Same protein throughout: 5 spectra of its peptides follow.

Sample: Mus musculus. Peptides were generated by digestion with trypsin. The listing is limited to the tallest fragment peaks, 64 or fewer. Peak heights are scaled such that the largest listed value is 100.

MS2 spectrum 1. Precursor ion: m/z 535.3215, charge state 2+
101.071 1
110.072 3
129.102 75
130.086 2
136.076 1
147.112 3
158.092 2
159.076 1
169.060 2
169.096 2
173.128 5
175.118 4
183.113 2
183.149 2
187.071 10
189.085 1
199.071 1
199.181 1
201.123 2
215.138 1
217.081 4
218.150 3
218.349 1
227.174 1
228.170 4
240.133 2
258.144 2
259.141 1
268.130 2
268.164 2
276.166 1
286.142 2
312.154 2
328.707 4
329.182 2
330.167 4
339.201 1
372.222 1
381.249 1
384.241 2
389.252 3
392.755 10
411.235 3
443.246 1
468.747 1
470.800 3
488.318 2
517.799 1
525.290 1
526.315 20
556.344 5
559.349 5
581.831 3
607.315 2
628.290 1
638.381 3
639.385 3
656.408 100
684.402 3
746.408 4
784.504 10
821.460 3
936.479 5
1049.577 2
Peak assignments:
| m/z | ion |
|---|---|
| 175.118 | y1 |
| 276.166 | y2 |
| 389.252 | y3 |
| 488.318 | y4 |
| 656.408 | y6 |
| 328.707 | y6^2 |
| 784.504 | y7 |
| 392.755 | y7^2 |
| 470.800 | y9^2 |
| 187.071 | b2 |
| 286.142 | b3 |
| 158.092 | y1-NH3 |
| 259.141 | y2-NH3 |
| 372.222 | y3-NH3 |
| 639.385 | y6-NH3 |
| 384.241 | y7-NH3^2 |
| 169.060 | b2-H2O |
| 268.130 | b3-H2O |
| 159.076 | a2 |
| 258.144 | a3 |
| 526.315 | precursor-H2O^2 |
| 169.096 | PA internal |
| 215.138 | LT internal |
| 228.170 | VK internal |
| 268.164 | PAV internal |
| 381.249 | PAVL internal |
Potential peptides:
#1 EGVKPAVLTR (prob. 0.99)

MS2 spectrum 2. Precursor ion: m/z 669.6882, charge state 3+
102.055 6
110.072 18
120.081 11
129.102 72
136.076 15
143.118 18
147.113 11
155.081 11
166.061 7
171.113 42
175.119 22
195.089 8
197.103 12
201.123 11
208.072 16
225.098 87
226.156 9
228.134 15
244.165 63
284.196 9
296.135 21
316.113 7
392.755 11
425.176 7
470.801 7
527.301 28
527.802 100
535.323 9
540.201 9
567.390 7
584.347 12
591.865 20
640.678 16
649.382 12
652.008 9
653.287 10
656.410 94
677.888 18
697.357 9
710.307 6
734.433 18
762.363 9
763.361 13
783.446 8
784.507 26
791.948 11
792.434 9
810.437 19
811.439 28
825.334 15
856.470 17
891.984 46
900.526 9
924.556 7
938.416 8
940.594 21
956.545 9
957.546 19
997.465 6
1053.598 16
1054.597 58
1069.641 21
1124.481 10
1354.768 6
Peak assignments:
| m/z | ion |
|---|---|
| 175.119 | y1 |
| 656.410 | y6 |
| 784.507 | y7 |
| 392.755 | y7^2 |
| 940.594 | y9 |
| 470.801 | y9^2 |
| 1069.641 | y10 |
| 535.323 | y10^2 |
| 591.865 | y11^2 |
| 649.382 | y12^2 |
| 1354.768 | y13 |
| 677.888 | y13^2 |
| 734.433 | y14^2 |
| 791.948 | y15^2 |
| 856.470 | y16^2 |
| 891.984 | y17^2 |
| 640.678 | y18^3 |
| 225.098 | b2 |
| 296.135 | b3 |
| 425.176 | b4 |
| 540.201 | b5 |
| 653.287 | b6 |
| 710.307 | b7 |
| 825.334 | b8 |
| 938.416 | b9 |
| 1124.481 | b11 |
| 197.103 | a2 |
| 143.118 | LG-CO internal |
| 171.113 | LG internal |
| 226.156 | KP internal |
| 284.196 | AVL internal |
| 316.113 | AED internal |
| 102.055 | imm. E |
| 110.072 | imm. H |
Potential peptides:
#1 SHAEDLGN[Deamidated]LEGVKPAVLTR (prob. 0.99)

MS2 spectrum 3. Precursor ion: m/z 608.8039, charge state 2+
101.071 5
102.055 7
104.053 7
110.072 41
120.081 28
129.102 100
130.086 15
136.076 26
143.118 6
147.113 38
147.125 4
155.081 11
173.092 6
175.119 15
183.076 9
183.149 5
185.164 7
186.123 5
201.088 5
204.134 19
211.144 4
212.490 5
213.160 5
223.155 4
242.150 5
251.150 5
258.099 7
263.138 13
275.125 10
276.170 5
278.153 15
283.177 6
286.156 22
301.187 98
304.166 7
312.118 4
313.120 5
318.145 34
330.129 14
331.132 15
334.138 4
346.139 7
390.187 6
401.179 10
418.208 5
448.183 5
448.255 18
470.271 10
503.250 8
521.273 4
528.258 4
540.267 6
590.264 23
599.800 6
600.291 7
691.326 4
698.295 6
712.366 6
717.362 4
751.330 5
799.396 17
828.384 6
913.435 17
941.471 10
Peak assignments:
| m/z | ion |
|---|---|
| 147.113 | y1 |
| 204.134 | y2 |
| 301.187 | y3 |
| 448.255 | y4 |
| 712.366 | y6 |
| 799.396 | y7 |
| 913.435 | y8 |
| 521.273 | y9^2 |
| 304.166 | b2 |
| 418.208 | b3 |
| 129.102 | y1-H2O |
| 130.086 | y1-NH3 |
| 186.123 | y2-H2O |
| 283.177 | y3-H2O |
| 286.156 | b2-H2O |
| 401.179 | b3-NH3 |
| 276.170 | a2 |
| 599.800 | precursor-H2O^2 |
| 600.291 | precursor-NH3^2 |
| 155.081 | PG internal |
| 120.081 | imm. F |
| 136.076 | imm. Y |
Potential peptides:
#1 [Formyl]-FKNSTYFPGK (prob. 0.90)

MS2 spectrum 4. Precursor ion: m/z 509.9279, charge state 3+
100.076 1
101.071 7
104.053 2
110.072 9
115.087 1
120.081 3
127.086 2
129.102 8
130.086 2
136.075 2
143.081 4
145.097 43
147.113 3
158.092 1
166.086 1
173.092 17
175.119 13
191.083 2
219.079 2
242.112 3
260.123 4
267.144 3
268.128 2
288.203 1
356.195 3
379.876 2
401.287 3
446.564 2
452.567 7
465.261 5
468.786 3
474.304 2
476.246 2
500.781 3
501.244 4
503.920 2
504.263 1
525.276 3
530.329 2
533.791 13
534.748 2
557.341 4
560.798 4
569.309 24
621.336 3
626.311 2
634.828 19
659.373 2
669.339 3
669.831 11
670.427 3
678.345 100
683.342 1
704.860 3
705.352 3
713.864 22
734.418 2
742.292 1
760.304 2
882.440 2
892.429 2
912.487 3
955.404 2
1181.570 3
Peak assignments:
| m/z | ion |
|---|---|
| 175.119 | y1 |
| 288.203 | y2 |
| 401.287 | y3 |
| 530.329 | y4 |
| 659.373 | y5 |
| 465.261 | y7^2 |
| 533.791 | y8^2 |
| 569.309 | y9^2 |
| 634.828 | y10^2 |
| 678.345 | y11^2 |
| 452.567 | y11^3 |
| 713.864 | y12^2 |
| 476.246 | y12^3 |
| 173.092 | b2 |
| 260.123 | b3 |
| 158.092 | y1-NH3 |
| 912.487 | y7-NH3 |
| 525.276 | y8-NH3^2 |
| 560.798 | y9-NH3^2 |
| 626.311 | y10-NH3^2 |
| 669.339 | y11-H2O^2 |
| 669.831 | y11-NH3^2 |
| 704.860 | y12-H2O^2 |
| 705.352 | y12-NH3^2 |
| 242.112 | b3-H2O |
| 145.097 | a2 |
| 503.920 | precursor-H2O^3 |
| 191.083 | SM-CO internal |
| 219.079 | SM internal |
| 104.053 | imm. M |
| 110.072 | imm. H |
Potential peptides:
#1 TASMAHNREELLR (prob. 0.99)

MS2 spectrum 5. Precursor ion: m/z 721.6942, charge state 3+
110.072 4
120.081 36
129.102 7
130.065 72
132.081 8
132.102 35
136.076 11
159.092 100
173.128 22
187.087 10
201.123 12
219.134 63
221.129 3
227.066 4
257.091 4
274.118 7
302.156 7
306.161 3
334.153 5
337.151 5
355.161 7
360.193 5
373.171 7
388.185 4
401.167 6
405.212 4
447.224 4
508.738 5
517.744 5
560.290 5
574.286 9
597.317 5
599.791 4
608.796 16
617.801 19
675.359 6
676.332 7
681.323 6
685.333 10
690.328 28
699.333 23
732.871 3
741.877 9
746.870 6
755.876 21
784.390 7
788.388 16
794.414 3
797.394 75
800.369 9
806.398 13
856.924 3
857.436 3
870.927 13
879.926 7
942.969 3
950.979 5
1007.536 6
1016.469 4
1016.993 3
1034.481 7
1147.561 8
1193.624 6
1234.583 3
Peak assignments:
| m/z | ion |
|---|---|
| 132.102 | y1 |
| 219.134 | y2 |
| 405.212 | y3 |
| 401.167 | b4 |
| 800.369 | b7 |
| 1034.481 | b9 |
| 517.744 | b9^2 |
| 1147.561 | b10 |
| 574.286 | b10^2 |
| 617.801 | b11^2 |
| 699.333 | b12^2 |
| 755.876 | b13^2 |
| 806.398 | b14^2 |
| 879.926 | b15^2 |
| 201.123 | y2-H2O |
| 227.066 | b2-H2O |
| 508.738 | b9-H2O^2 |
| 608.796 | b11-H2O^2 |
| 690.328 | b12-H2O^2 |
| 746.870 | b13-H2O^2 |
| 797.394 | b14-H2O^2 |
| 870.927 | b15-H2O^2 |
| 373.171 | a4 |
| 274.118 | WS internal |
| 306.161 | FW-CO internal |
| 334.153 | FW internal |
| 110.072 | imm. H |
| 120.081 | imm. F |
| 136.076 | imm. Y |
| 159.092 | imm. W |
Potential peptides:
#1 EDGVWGRPHLSYLTFWSL (prob. 0.99)

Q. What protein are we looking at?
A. Band 3 anion transport protein (Slc4a1, P04919).

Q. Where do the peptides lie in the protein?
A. EDGVWGRPHLSYLTFWSL (104-121), SHAEDLGNLEGVKPAVLTR (176-194), EGVKPAVLTR (185-194), TASMAHNREELLR (310-322), FKNSTYFPGK (609-618).

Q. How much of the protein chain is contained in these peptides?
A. 60 of 929 residues covered (6%).